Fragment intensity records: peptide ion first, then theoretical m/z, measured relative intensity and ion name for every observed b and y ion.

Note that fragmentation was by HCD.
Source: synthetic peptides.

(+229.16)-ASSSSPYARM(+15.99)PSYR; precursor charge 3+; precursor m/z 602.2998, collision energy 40
pk 175.119 78 [y1]
pk 261.637 4 [y4(2+)]
pk 301.207 20 [b1]
pk 338.182 13 [y2]
pk 388.239 13 [b2]
pk 425.214 4 [y3]
pk 475.271 22 [b3]
pk 522.267 53 [y4]
pk 562.303 47 [b4]
pk 568.799 27 [b9(2+)]
pk 649.335 100 [b5]
pk 669.302 2 [y5]
pk 746.388 4 [b6]
pk 825.404 2 [y6]
pk 909.452 16 [b7]
pk 980.489 22 [b8]
pk 1380.678 2 [b11]

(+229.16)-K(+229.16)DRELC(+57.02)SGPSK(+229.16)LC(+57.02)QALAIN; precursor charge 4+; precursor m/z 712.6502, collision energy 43
pk 133.061 68 [y1]
pk 246.145 20 [y2]
pk 294.218 4 [b1(2+)]
pk 351.731 12 [b2(2+)]
pk 420.909 3 [b6(3+)]
pk 429.782 9 [b3(2+)]
pk 449.920 3 [b7(3+)]
pk 468.927 14 [b8(3+)]
pk 494.303 7 [b4(2+)]
pk 530.289 8 [b10(3+)]
pk 587.428 8 [b1]
pk 630.860 6 [b6(2+)]
pk 649.375 62 [b11(3+)]
pk 674.376 7 [b7(2+)]
pk 687.069 40 [b12(3+)]
pk 702.455 21 [b2]
pk 702.887 24 [b8(2+)]
pk 740.413 52 [b13(3+)]
pk 783.099 100 [b14(3+)]
pk 794.930 5 [b10(2+)]
pk 806.778 66 [b15(3+)]
pk 844.473 21 [b16(3+)]
pk 868.152 5 [b17(3+)]
pk 1073.569 4 [y17(2+)]
pk 1110.116 4 [b13(2+)]
pk 1131.083 8 [y18(2+)]
pk 1174.145 9 [b14(2+)]
pk 1209.664 5 [b15(2+)]

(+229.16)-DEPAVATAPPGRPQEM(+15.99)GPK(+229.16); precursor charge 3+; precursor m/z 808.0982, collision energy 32
pk 345.197 41 [b1]
pk 473.328 6 [y2]
pk 474.240 100 [b2]
pk 516.273 6 [y7(2+)]
pk 530.350 12 [y3]
pk 642.330 29 [b4]
pk 696.378 41 [b12(2+)]
pk 719.887 59 [y11(2+)]
pk 741.398 29 [b5]
pk 755.406 18 [y12(2+)]
pk 805.930 24 [y13(2+)]
pk 806.428 18 [y5]
pk 812.435 24 [b6]
pk 841.448 29 [y14(2+)]
pk 873.455 18 [b15(2+)]
pk 890.982 12 [y15(2+)]
pk 913.483 12 [b7]
pk 975.027 65 [y17(2+)]
pk 984.520 29 [b8]
pk 1031.539 12 [y7]
pk 1039.549 18 [y18(2+)]

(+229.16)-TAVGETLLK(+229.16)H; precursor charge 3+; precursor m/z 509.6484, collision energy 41
pk 156.077 100 [y1]
pk 257.171 16 [y2(2+)]
pk 313.713 12 [y3(2+)]
pk 331.218 16 [b1]
pk 370.255 5 [y4(2+)]
pk 402.255 49 [b2]
pk 420.779 3 [y5(2+)]
pk 501.323 52 [b3]
pk 513.335 67 [y2]
pk 513.811 1 [y7(2+)]
pk 558.345 48 [b4]
pk 563.345 1 [y8(2+)]
pk 626.419 27 [y3]
pk 686.434 12 [b9(2+)]
pk 687.387 73 [b5]
pk 739.503 7 [y4]
pk 788.435 49 [b6]
pk 840.550 3 [y5]
pk 901.519 13 [b7]
pk 1014.603 6 [b8]
pk 1026.615 2 [y7]

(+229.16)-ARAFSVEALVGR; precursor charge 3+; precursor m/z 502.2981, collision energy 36
pk 175.119 100 [y1]
pk 222.650 2 [y4(2+)]
pk 229.158 21 [b2(2+)]
pk 232.140 15 [y2]
pk 264.676 4 [b3(2+)]
pk 301.207 4 [b1]
pk 331.209 25 [y3]
pk 338.211 5 [b4(2+)]
pk 381.727 12 [b5(2+)]
pk 431.261 11 [b6(2+)]
pk 444.293 29 [y4]
pk 495.782 65 [b7(2+)]
pk 515.330 75 [y5]
pk 531.301 98 [b8(2+)]
pk 587.843 55 [b9(2+)]
pk 637.377 9 [b10(2+)]
pk 644.373 64 [y6]
pk 665.888 12 [b11(2+)]
pk 743.441 18 [y7]
pk 762.446 5 [b5]
pk 830.473 19 [y8]
pk 861.514 3 [b6]
pk 977.541 10 [y9]
pk 990.557 12 [b7]
pk 1048.579 10 [y10]
pk 1061.594 18 [b8]
pk 1174.678 9 [b9]

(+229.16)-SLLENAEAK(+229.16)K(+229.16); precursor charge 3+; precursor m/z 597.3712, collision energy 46
pk 317.202 100 [b1]
pk 367.270 2 [y2(2+)]
pk 376.276 54 [y1]
pk 402.789 10 [y3(2+)]
pk 430.286 87 [b2]
pk 467.310 3 [y4(2+)]
pk 502.829 4 [y5(2+)]
pk 543.370 47 [b3]
pk 559.850 4 [y6(2+)]
pk 624.372 4 [y7(2+)]
pk 672.413 41 [b4]
pk 680.914 3 [y8(2+)]
pk 733.534 7 [y2]
pk 737.456 1 [y9(2+)]
pk 786.456 32 [b5]
pk 804.571 9 [y3]
pk 857.493 13 [b6]
pk 933.613 4 [y4]
pk 986.536 15 [b7]
pk 1004.650 3 [y5]
pk 1057.573 7 [b8]
pk 1118.693 3 [y6]
pk 1247.736 3 [y7]

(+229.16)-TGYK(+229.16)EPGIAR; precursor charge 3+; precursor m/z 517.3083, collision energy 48
pk 175.119 100 [y1]
pk 246.156 13 [y2]
pk 331.218 15 [b1]
pk 359.240 5 [y3]
pk 388.239 19 [b2]
pk 416.262 6 [y4]
pk 454.784 27 [b4(2+)]
pk 500.311 1 [y7(2+)]
pk 513.314 100 [y5]
pk 519.305 39 [b5(2+)]
pk 551.303 16 [b3]
pk 567.832 10 [b6(2+)]
pk 581.843 4 [y8(2+)]
pk 596.342 33 [b7(2+)]
pk 610.353 5 [y9(2+)]
pk 642.357 5 [y6]
pk 652.884 2 [b8(2+)]

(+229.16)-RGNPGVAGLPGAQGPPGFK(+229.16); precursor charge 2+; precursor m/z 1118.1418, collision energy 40
pk 376.276 97 [y1]
pk 386.271 23 [b1]
pk 443.293 10 [b2]
pk 523.344 29 [y2]
pk 526.314 14 [b9(2+)]
pk 557.336 39 [b3]
pk 580.366 23 [y3]
pk 603.351 17 [b11(2+)]
pk 677.418 62 [y4]
pk 702.899 11 [b13(2+)]
pk 711.410 12 [b5]
pk 731.410 12 [b14(2+)]
pk 774.471 100 [y5]
pk 831.493 78 [y6]
pk 881.515 7 [b7]
pk 938.537 29 [b8]
pk 959.551 9 [y7]
pk 1030.588 17 [y8]
pk 1051.621 42 [b9]
pk 1087.610 8 [y9]
pk 1184.662 58 [y10]
pk 1205.695 12 [b11]
pk 1276.732 13 [b12]
pk 1404.791 11 [b13]
pk 1461.812 17 [b14]